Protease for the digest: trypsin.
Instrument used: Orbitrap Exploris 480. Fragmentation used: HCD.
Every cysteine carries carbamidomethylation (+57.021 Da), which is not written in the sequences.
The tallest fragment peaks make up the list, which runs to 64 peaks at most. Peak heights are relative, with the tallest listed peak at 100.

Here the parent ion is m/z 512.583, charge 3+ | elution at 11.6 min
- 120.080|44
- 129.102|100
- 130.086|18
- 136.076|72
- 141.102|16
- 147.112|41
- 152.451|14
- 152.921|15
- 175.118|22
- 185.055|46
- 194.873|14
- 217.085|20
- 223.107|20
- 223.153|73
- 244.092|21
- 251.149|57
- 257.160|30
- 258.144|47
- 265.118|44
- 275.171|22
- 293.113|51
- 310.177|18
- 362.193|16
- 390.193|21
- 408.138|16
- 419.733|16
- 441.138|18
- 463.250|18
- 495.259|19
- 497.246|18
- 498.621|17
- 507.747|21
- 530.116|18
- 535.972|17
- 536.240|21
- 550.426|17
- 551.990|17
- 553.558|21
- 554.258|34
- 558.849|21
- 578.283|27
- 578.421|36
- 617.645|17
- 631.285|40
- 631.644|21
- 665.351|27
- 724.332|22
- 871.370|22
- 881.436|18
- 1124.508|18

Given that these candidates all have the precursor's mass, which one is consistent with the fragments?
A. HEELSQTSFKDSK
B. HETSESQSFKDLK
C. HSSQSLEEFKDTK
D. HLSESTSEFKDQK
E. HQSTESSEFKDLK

HLSESTSEFKDQK, candidate D.

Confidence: secure
Assigned peaks:
| m/z | ion |
|---|---|
| 147.112 | y_1 |
| 275.171 | y_2 |
| 390.193 | y_3 |
| 665.351 | y_5 |
| 881.436 | y_7 |
| 251.149 | b_2 |
| 554.258 | b_5 |
| 871.370 | b_8 |
| 631.285 | b_11²⁺ |
| 129.102 | y_1-H2O |
| 130.086 | y_1-NH3 |
| 257.160 | y_2-H2O |
| 258.144 | y_2-NH3 |
| 536.240 | b_5-H2O |
| 724.332 | b_7-H2O |
| 223.153 | a_2 |
| 120.080 | imm(F) |